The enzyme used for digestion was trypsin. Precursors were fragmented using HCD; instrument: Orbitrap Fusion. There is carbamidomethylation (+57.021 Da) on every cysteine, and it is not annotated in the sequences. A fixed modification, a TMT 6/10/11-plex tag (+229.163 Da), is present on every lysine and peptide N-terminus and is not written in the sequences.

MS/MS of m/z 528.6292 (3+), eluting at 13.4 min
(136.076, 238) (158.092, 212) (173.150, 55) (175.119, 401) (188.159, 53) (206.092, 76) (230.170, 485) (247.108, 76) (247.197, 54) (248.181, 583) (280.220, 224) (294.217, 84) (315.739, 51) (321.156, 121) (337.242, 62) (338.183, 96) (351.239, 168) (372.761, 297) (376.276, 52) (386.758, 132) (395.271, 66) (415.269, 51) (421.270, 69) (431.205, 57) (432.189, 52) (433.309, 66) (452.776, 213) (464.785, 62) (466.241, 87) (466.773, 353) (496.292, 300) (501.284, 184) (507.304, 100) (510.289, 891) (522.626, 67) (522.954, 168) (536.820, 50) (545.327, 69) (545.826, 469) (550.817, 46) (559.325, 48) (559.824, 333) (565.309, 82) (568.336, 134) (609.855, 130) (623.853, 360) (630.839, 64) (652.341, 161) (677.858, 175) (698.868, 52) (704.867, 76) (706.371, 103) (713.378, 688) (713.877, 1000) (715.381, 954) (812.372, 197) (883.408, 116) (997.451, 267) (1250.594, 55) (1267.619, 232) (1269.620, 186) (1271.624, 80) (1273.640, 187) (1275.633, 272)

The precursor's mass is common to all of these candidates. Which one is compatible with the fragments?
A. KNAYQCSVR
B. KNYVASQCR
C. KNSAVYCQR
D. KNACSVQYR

Pick D, KNACSVQYR. Matched b and y fragment ions: 7 for A, 5 for B, 5 for C and 15 for D.

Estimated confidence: near certain, 99%
Ion assignments:
- immonium Y, 136.076
- y1-NH3+, 158.092
- y1+, 175.119
- intact tag, 230.170
- b1++, 294.217
- y2-NH3+, 321.156
- y2+, 338.183
- b2++, 351.239
- b3++, 386.758
- y3+, 466.241
- b4++, 466.773
- b5-H2O++, 501.284
- b5++, 510.289
- p-H2O+++, 522.626
- p-NH3+++, 522.954
- b6-H2O++, 550.817
- b6++, 559.824
- y4+, 565.309
- b7++, 623.853
- y5+, 652.341
- y6+, 812.372
- y7+, 883.408
- y8+, 997.451